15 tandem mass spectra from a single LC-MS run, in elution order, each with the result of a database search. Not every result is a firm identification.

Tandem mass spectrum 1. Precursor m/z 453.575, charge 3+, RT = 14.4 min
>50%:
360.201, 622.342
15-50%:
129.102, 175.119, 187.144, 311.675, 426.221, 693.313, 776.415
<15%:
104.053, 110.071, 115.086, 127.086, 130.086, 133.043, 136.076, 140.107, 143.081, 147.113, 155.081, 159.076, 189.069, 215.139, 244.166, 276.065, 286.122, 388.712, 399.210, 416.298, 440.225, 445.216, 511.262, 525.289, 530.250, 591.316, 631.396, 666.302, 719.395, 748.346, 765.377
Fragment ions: 129.102 = y1-18; 440.225 = b4; 147.113 = y1; 104.053 = Imm-M; 130.086 = y1-17; 511.262 = b5; 591.316 = y4
Candidate peptides:
1) ARPDAEKK[Propionyl]EMK (confidence 30%)

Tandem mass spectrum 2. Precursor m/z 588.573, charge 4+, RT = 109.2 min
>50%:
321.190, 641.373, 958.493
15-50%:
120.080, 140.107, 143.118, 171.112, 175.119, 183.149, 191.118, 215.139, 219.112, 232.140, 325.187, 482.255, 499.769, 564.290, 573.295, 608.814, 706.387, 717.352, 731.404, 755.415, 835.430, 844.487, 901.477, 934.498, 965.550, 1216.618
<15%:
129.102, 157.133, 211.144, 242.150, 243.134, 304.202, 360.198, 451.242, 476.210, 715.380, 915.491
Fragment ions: 641.373 = y5; 321.190 = y5^2; 755.415 = y6; 325.187 = PLN internal; 965.550 = y8; 143.118 = a2; 171.112 = b2; 175.119 = y1; 360.198 = y3
Candidate peptides:
1) VAPEEHPVLLTEAPLNPK[Propionyl]ANR (confidence 40%)

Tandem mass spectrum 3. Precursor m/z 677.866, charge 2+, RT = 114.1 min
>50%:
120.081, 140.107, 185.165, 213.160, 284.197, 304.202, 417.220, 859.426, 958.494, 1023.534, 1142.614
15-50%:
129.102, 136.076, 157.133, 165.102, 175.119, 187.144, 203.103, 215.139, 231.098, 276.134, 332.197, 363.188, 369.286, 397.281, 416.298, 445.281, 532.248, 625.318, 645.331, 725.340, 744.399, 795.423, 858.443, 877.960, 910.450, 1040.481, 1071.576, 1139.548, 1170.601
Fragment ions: 304.202 = a2; 1023.534 = y9; 120.081 = Imm-F; 910.450 = y8; 332.197 = b2; 157.133 = a1; 363.188 = y3; 129.102 = y1-18; 795.423 = y7; 1170.601 = y10; 136.076 = Imm-Y; 445.281 = b3; 625.318 = y5
Candidate peptides:
1) K[Propionyl]FLDGIYVSEK (confidence 90%)
Modified residues: propionylation on K1; Formula: C64H99N13O19; Bond coverage: 6 of 10; Order not fixed by the main ion series: G5-I6, Y7-V8, S9-K11

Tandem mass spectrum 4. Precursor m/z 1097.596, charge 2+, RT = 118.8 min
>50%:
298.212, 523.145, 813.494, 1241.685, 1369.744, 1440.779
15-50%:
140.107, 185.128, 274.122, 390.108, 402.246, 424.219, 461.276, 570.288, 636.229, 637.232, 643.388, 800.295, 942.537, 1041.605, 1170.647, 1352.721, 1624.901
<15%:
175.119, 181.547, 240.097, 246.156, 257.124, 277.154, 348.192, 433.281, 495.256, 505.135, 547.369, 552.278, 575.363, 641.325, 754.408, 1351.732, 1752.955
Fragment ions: 1440.779 = y14; 1241.685 = y12; 1369.744 = y13; 813.494 = y8; 1041.605 = y10; 1170.647 = y11; 942.537 = y9; 1624.901 = y15; 643.388 = y6; 185.128 = b2; 402.246 = y4; 1352.721 = y13-17; 424.219 = b4-18; 570.288 = b5; 754.408 = b6; 175.119 = y1; 246.156 = y2; 1351.732 = y13-18; 257.124 = QQ internal; 1752.955 = y16; 552.278 = b5-18
Candidate peptides:
1) IAEQQK[Propionyl]AQAEVEGLGK[Propionyl]GVAR (confidence 90%)
Modified residues: propionylation on K6 and propionylation on K16; Formula: C94H160N28O32; Bond coverage: 14 of 19; Order not fixed by the main ion series: I1-A2, E3-Q4, G13-L14, G15-K16, G17-V18

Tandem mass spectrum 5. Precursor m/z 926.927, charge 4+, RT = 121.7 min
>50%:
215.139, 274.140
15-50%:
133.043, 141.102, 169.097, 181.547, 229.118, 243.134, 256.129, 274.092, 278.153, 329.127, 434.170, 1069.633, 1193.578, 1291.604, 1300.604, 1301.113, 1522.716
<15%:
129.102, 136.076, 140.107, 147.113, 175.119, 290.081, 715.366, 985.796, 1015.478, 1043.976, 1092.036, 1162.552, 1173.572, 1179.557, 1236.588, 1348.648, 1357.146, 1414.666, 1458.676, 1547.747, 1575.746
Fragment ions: 274.140 = y3; 215.139 = a2; 243.134 = b2; 434.170 = y4; 1301.113 = b24^2; 256.129 = y3-18; 133.043 = Imm-C(cam); 329.127 = C[Carbamidomethyl]PA internal; 1348.648 = b25-18^2; 1015.478 = b19^2; 1414.666 = b26^2
Candidate peptides:
1) EILGTAQSVGC[Carbamidomethyl]N[Deamidated]VDGRHPHDIIDDINSGAVEC[Carbamidomethyl]PAS (confidence 40%)
2) EILGTAQSVGC[Carbamidomethyl]NVDGRHPHDIIDDIN[Deamidated]SGAVEC[Carbamidomethyl]PAS (confidence 15%)

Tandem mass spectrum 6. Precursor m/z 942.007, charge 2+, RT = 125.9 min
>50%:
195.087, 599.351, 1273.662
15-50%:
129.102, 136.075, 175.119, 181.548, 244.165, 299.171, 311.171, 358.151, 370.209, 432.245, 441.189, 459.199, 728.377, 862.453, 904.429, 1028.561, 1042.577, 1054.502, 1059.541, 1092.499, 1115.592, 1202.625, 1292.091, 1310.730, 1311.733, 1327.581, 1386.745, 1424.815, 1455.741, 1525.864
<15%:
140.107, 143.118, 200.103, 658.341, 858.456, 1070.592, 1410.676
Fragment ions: 599.351 = y5; 195.087 = b2; 1311.733 = y11; 358.151 = b3; 175.119 = y1; 1525.864 = y13; 441.189 = b4-18; 136.075 = Imm-Y; 1424.815 = y12; 459.199 = b4
Candidate peptides:
1) GHYTIGK[Carbamidomethyl]EIIDPVLDR (confidence 30%)
2) GHYTIGKEIID[Carbamidomethyl]PVLDR (confidence 5%)

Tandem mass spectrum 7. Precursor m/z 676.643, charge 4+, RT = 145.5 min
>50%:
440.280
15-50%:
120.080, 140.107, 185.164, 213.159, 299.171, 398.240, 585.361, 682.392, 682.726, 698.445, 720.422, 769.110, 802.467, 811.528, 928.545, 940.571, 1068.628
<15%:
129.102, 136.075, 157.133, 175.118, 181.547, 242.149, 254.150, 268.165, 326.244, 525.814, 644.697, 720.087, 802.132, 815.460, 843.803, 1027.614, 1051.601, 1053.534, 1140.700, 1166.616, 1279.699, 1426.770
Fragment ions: 440.280 = y8^2; 769.110 = y21^3; 682.726 = y19^3 isotope; 299.171 = b2; 720.422 = y20^3 isotope; 802.467 = y22^3 isotope; 398.240 = b3; 682.392 = y19^3; 120.080 = Imm-F; 720.087 = y20^3; 644.697 = y18^3; 802.132 = y22^3; 242.149 = IGA internal; 175.118 = y1; 157.133 = a1
Candidate peptides:
1) K[Propionyl]NVFIIGATNRPDIIDPAILRPGR via the M+1 peak (confidence 40%)

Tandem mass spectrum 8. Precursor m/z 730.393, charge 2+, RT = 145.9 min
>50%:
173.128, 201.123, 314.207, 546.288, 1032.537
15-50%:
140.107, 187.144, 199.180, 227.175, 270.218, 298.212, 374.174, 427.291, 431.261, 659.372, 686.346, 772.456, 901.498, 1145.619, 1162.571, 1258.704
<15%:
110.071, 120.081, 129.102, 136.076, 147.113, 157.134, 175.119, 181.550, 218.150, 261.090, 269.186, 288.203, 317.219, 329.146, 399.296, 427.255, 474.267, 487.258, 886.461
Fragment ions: 270.218 = a2; 1162.571 = y10; 686.346 = y6; 298.212 = b2; 886.461 = y8; 120.081 = Imm-F; 175.119 = y1; 427.255 = b3; 157.134 = a1; 474.267 = y4
Candidate peptides:
1) K[Propionyl]IEFSLPDLEGR (confidence 85%)
Modified residues: propionylation on K1; Formula: C66H106N16O21; Bond coverage: 6 of 11; Order not fixed by the main ion series: K1-I2, S5-L6, P7-D8, L9-G11

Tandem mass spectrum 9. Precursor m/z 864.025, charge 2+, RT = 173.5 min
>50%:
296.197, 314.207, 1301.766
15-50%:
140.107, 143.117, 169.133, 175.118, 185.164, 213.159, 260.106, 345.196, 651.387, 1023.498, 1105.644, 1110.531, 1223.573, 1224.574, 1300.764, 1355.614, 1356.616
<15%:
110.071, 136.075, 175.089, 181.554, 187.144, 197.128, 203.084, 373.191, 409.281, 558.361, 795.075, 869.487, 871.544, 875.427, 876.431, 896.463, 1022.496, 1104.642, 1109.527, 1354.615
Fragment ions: 296.197 = b3-18; 314.207 = b3; 213.159 = b2; 1300.764 = y11; 185.164 = a2; 409.281 = b4-18; 1104.642 = y9; 558.361 = y4
Candidate peptides:
1) LVTLPVSFAQLKNLK[Propionyl] (confidence 30%)
2) LVTLPVSFAQLK[Propionyl]NLK (confidence 10%)

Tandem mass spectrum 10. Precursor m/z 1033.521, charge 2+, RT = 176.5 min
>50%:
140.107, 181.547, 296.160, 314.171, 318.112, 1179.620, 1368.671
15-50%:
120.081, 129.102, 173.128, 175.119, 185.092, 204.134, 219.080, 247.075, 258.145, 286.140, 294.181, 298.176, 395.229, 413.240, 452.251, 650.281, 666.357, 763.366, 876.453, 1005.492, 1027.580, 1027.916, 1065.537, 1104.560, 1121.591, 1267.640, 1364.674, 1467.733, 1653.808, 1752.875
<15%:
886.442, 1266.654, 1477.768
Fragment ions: 296.160 = b2-18; 314.171 = b2; 318.112 = MDA internal; 1368.671 = y12; 247.075 = MD internal; 395.229 = b3-18; 1653.808 = y15; 1104.560 = y10; 1005.492 = y9; 129.102 = y1-18; 219.080 = MD-28 internal; 650.281 = y6; 413.240 = b3; 763.366 = y7; 1467.733 = y13; 1752.875 = y16; 286.140 = VGE internal; 204.134 = y2; 876.453 = y8; 452.251 = b4-18
Candidate peptides:
1) EK[Propionyl]VGEVTYVELLMDAEGK (confidence 90%)
Modified residues: propionylation on K2; Formula: C91H148N20O32S; Bond coverage: 10 of 17; Order not fixed by the main ion series: E1-K2, G4-E5, T7-Y8, M13-E16, G17-K18

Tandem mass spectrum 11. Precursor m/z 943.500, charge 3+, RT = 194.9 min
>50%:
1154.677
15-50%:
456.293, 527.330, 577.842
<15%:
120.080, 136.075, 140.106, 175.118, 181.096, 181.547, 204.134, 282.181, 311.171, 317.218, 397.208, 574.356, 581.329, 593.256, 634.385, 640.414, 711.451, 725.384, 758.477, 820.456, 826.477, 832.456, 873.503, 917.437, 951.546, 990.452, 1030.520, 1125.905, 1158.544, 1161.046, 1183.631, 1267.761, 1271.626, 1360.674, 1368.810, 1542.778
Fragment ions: 456.293 = y3; 527.330 = y4; 826.477 = y7; 711.451 = y6; 640.414 = y5; 282.181 = PAI internal; 1271.626 = b12; 1183.631 = y10; 1158.544 = b11; 120.080 = Imm-F; 990.452 = b9; 175.118 = y1
Candidate peptides:
1) AFEEAEKNAPAIIFIDELDAIAPK[Propionyl]R via the M+1 peak (confidence 40%)

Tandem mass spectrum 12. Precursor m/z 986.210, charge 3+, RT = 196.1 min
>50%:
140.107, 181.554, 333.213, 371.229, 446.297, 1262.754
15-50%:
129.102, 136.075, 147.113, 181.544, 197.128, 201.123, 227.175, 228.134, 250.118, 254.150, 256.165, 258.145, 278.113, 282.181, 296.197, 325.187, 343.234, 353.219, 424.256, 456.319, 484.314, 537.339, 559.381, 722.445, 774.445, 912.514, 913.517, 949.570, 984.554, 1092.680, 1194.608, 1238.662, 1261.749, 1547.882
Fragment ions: 371.229 = b4; 333.213 = y3; 446.297 = y4; 136.075 = Imm-Y; 258.145 = SLG internal; 353.219 = b4-18; 147.113 = y1; 949.570 = y8; 325.187 = PVGA internal; 424.256 = PVGAV internal; 343.234 = a4; 456.319 = a5; 129.102 = y1-18; 201.123 = b2; 559.381 = y5; 722.445 = y6; 537.339 = PVGAVI internal; 1261.749 = y11; 296.197 = b3-18; 484.314 = b5; 228.134 = VGA internal; 254.150 = PVG internal
Candidate peptides:
1) ISLGLPVGAVINC[Carbamidomethyl]ADNTGAK[Propionyl]NLYIISVK (confidence 35%)

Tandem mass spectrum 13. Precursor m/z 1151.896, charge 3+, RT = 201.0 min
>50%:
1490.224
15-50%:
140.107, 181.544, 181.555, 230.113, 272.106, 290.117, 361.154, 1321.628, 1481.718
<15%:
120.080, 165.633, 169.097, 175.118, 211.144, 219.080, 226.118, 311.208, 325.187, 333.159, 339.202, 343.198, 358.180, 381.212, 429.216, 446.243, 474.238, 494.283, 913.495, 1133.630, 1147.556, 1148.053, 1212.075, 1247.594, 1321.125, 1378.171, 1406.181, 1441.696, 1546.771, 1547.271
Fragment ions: 1490.224 = y25^2; 290.117 = b3; 361.154 = b4; 1321.628 = y21^2 isotope; 272.106 = b3-18; 1481.718 = y25-17^2; 230.113 = SAA internal; 1406.181 = y23^2; 1148.053 = y18^2 isotope; 226.118 = PAG internal; 494.283 = y3; 1547.271 = y26^2 isotope; 1321.125 = y21^2; 343.198 = SAAL internal; 333.159 = a4; 1247.594 = y20^2; 339.202 = LPAG internal; 175.118 = y1; 1441.696 = y24^2; 446.243 = a5; 219.080 = b2; 120.080 = Imm-F; 1147.556 = y18^2; 1212.075 = y19^2; 474.238 = b5; 211.144 = LP internal; 1546.771 = y26^2; 169.097 = PA internal
Candidate peptides:
1) MSAALPAGLFAEQSLQALQQELAWEC[Carbamidomethyl]DYRR via the M+1 peak (confidence 90%)
Modified residues: carbamidomethylation on C26; Formula: C151H234N42O47S2; Bond coverage: 12 of 29; Order not fixed by the main ion series: M1-S2, G8-L9, Q13-D27, Y28-R29

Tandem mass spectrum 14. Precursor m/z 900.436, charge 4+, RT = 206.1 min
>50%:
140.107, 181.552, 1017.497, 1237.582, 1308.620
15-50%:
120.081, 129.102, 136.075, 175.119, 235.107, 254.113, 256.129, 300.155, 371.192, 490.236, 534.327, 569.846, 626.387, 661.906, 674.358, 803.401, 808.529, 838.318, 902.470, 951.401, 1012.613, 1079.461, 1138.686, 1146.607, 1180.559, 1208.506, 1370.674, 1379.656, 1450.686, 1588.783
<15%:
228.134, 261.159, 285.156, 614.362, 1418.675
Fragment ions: 1017.497 = b27^3; 838.318 = y6; 1079.461 = y9; 120.081 = Imm-F; 136.075 = Imm-Y; 371.192 = K[Propionyl]EG internal; 1208.506 = y10; 129.102 = a2; 175.119 = y1; 951.401 = y7; 228.134 = VAG internal; 285.156 = b3
Candidate peptides:
1) GVQYLNEIKDSVVAGFQWATK[Propionyl]EGALC[Carbamidomethyl]EENMR (confidence 25%)
2) GVQYLNEIK[Propionyl]DSVVAGFQWATKEGALC[Carbamidomethyl]EENMR (confidence 10%)

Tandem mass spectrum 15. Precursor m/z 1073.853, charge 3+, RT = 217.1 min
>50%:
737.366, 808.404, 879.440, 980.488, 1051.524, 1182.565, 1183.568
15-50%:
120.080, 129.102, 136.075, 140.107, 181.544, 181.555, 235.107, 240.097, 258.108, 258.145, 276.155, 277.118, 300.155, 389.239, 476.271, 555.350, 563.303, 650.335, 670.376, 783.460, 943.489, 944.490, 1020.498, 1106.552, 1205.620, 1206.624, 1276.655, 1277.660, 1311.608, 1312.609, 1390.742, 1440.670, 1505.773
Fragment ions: 980.488 = y10; 808.404 = y8; 879.440 = y9; 737.366 = y7; 1051.524 = y11; 1183.568 = y12 isotope; 1182.565 = y12; 650.335 = y6; 1312.609 = y13 isotope; 258.108 = EQ internal; 1206.624 = b9 isotope; 129.102 = y1-18; 783.460 = b6; 1311.608 = y13; 1277.660 = b10 isotope; 1205.620 = b9; 476.271 = y4; 563.303 = y5; 670.376 = b5; 1276.655 = b10; 1106.552 = b8; 120.080 = Imm-F; 300.155 = ALD internal; 276.155 = y2; 240.097 = EQ-18 internal; 136.075 = Imm-Y; 258.145 = y2-18; 555.350 = IKEK[Propionyl] internal; 277.118 = FE internal; 943.489 = b7; 389.239 = y3
Candidate peptides:
1) DIKEK[Propionyl]LC[Carbamidomethyl]YVALDFEQEMATAASSSSLEK (confidence 55%)
2) DIK[Propionyl]EKLC[Carbamidomethyl]YVALDFEQEMATAASSSSLEK (confidence 35%)

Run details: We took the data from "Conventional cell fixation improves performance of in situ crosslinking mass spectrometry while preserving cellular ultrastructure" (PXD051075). Species listed for the study: Escherichia coli and Homo sapiens. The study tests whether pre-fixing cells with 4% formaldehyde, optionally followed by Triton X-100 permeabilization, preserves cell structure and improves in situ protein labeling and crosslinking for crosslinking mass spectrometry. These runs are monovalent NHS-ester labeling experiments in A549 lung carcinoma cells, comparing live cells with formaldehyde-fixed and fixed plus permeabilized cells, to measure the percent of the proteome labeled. Sample conditions: strain: A549; material: cells; treatment: 4% formaldehyde fixation; dose: 1 mM labeling reagent; time: 30 min labeling; medium: Ham's F-12K with 10% FBS. Enzymatic digestion was performed using trypsin. Spectra from Orbitrap Eclipse, fragmentation method HCD.